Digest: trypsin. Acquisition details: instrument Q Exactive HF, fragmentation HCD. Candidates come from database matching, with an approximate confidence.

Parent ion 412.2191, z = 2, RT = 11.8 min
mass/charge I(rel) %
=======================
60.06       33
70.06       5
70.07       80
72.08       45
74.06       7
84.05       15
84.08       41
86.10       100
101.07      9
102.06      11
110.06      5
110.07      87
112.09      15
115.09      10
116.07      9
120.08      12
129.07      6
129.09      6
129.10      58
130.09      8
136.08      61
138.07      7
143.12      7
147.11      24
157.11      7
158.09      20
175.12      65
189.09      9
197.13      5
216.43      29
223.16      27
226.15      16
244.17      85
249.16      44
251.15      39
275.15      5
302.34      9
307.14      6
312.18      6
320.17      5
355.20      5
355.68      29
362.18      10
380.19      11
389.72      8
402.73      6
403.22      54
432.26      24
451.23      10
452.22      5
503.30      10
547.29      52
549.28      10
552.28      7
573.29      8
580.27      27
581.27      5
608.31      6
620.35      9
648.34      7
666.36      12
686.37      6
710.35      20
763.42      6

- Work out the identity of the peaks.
  86.10 is Imm-L/I | 110.07 is Imm-H | 244.17 is y2 | 70.07 is Imm-P | 129.10 is y1-H2O | 403.22 is p-H2O++ | 84.08 is Imm-K-NH3 | 251.15 is b2 | 580.27 is b5 | 223.16 is a2 | 147.11 is y1 | 226.15 is y2-H2O | 84.05 is Imm-E-H2O | 380.19 is b3 | 102.06 is Imm-E | 362.18 is b3-H2O | 451.23 is b4 | 130.09 is y1-NH3 | 573.29 is y5 | 552.28 is a5 | 686.37 is y6 | 355.20 is y3-H2O

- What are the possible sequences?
  HLEAEPK (0.99)

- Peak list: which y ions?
  y1, y2, y5 and y6.

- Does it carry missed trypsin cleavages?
  No.